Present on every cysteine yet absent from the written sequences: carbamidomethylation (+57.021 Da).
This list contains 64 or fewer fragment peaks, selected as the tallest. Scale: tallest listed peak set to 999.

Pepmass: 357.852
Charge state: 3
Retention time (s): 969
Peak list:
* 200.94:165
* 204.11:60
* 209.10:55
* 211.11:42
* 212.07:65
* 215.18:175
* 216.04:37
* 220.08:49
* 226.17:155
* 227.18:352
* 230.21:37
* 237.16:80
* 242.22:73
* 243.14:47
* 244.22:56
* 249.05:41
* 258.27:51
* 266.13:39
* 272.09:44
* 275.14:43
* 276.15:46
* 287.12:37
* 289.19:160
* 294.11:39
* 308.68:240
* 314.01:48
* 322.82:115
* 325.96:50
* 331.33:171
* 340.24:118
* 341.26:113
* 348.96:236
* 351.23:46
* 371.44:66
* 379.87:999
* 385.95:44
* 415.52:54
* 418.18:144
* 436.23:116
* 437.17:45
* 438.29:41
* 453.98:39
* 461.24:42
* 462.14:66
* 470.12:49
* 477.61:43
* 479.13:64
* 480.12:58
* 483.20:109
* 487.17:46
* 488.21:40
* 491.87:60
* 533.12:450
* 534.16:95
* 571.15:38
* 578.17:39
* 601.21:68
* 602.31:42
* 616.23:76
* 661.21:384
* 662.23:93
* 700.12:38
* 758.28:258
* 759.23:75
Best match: AELPKDENR
P(correct): 0.99
PTMs: none | Calculated mass: 1070.5356 Da | Cleavages seen: 6 of 8 | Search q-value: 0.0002 | Taxon: Bacillus subtilis | Observed mass: 1070.534 Da | Residues the ladder does not order: A1-E2, N8-R9
Peak annotations: 289.19 [y2+], 418.18 [y3+], 533.12 [y4+], 661.21 [y5+], 331.33 [y5++], 758.28 [y6+], 379.87 [y6++], 436.23 [y7++], 200.94 [b2+], 314.01 [b3+], 272.09 [y2-NH3+], 534.16 [y4+ 13C], 662.23 [y5+ 13C], 759.23 [y6+ 13C]

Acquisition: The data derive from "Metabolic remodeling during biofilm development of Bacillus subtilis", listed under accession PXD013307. The biological material was derived from Bacillus subtilis subsp. subtilis NCIB 3610 = ATCC 6051 = DSM 10. Conditions of this sample: strain: NCIB 3610; material: pellicle biofilm cells; time: 32 h. Proteins were cut into peptides with trypsin. Method used for fragmentation: HCD. The fragment scans are low resolution (about ±0.5 m/z).